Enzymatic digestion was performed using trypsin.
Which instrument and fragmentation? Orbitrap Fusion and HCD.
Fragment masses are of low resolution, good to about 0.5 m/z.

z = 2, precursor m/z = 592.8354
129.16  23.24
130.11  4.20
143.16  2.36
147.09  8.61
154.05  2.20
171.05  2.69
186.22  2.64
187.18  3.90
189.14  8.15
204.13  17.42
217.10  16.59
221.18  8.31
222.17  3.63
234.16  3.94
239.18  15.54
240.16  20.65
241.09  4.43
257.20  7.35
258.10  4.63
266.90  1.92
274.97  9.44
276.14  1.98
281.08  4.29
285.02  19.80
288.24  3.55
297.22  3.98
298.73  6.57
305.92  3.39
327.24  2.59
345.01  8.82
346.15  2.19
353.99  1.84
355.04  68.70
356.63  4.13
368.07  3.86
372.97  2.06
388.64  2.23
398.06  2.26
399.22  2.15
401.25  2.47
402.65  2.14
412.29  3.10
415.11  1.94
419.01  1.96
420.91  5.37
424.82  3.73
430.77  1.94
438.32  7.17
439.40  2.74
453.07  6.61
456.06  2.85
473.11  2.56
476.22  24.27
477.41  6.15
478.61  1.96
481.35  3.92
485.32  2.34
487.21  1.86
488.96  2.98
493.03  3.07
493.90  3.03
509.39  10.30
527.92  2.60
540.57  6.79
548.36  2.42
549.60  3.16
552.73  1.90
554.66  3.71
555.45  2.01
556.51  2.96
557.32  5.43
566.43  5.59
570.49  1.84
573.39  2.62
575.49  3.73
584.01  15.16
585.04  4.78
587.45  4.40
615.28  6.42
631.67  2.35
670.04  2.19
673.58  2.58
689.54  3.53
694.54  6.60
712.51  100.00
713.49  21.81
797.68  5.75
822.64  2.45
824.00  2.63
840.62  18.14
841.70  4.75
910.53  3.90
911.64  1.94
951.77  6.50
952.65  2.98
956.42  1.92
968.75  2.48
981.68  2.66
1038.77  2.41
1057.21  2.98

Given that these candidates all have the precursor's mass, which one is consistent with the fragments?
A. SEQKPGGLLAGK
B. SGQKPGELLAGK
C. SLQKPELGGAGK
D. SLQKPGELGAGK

Select A (SEQKPGGLLAGK). How many b and y ions match? 21 for A, 13 for B, 12 for C and 12 for D.

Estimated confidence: 99%
Assigned peaks: y8 at 712.51, y1-H2O at 129.16, y8 M+1 at 713.49, y9 at 840.62, y2 at 204.13, b2 at 217.10, precursor-H2O 2+ at 584.01, y3 at 274.97, b3 at 345.01, y1 at 147.09, a2 at 189.14, y3-H2O at 257.20, y7 at 615.28, y9 M+1 at 841.70, b9 at 910.53, b10 at 981.68, b3-H2O at 327.24, b4 at 473.11, b9 M+1 at 911.64